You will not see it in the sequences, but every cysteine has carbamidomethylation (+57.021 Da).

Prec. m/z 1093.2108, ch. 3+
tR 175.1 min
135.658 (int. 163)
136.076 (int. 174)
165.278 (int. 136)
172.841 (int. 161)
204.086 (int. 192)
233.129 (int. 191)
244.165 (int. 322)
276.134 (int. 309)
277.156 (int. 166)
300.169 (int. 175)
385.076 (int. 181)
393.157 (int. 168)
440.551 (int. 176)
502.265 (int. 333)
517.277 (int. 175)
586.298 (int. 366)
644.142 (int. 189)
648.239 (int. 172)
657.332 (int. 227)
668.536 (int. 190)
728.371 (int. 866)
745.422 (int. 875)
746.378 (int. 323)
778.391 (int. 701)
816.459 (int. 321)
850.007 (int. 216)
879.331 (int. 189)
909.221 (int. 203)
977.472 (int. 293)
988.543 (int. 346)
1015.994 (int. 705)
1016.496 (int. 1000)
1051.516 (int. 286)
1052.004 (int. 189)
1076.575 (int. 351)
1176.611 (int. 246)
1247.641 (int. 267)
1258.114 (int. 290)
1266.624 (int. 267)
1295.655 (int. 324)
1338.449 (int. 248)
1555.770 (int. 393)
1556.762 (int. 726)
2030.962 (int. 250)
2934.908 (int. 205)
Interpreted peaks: 136.076 (Imm-Y), 244.165 (y2), 276.134 (b3), 277.156 (YI internal), 502.265 (PGYIA internal), 586.298 (b7-H2O), 657.332 (b8-H2O), 728.371 (b9-H2O), 745.422 (y7), 746.378 (b9), 778.391 (y15++), 816.459 (y8), 988.543 (y10), 1015.994 (y20++), 1016.496 (y20++ iso1), 1051.516 (y21++), 1176.611 (b13), 1247.641 (b14), 1258.114 (y25-NH3++), 1266.624 (y25++), 1295.655 (y13), 1555.770 (y15), 1556.762 (y15 iso1), 2030.962 (y20)
Call: GAFVGATAAPGYIAPGYGTPYGYSTAAPAYGLPK
Reliability: 90%
Mods: none
Chemical formula: C155H221N35O44
Calculated mass: 3276.6132 Da
Precursor mass error: -0.8 ppm
Protein match: Spermatid perinuclear RNA-binding protein (STRBP, Q96SI9)
Residues: 618-651
Measured neutral mass: 3276.611 Da
Order not shown by the fragments: G1-F3, V4-A9, P10-I13, P15-T19, P20-Y21, G22-S24, T25-A26, P28-L32, P33-K34

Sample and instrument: The biological source of the sample is Homo sapiens. SILAC-labelled rho0 and 143B.TK- cells mixed; proteome analysed unfractionated or pH-fractionated; peptides fractionated and TiO2-enriched for phosphopeptides; ubiquitin remnant enrichment; shotgun LC-MS/MS on Q Exactive. Recorded for this sample: material: cells; strain: 143B.TK- and its rho0 derivative (mixed); method: SILAC labelling, Q Exactive; silac mix: rho0 cells versus parental 143B.TK- cells. Digestion of the proteins employed trypsin. Fragmented by HCD.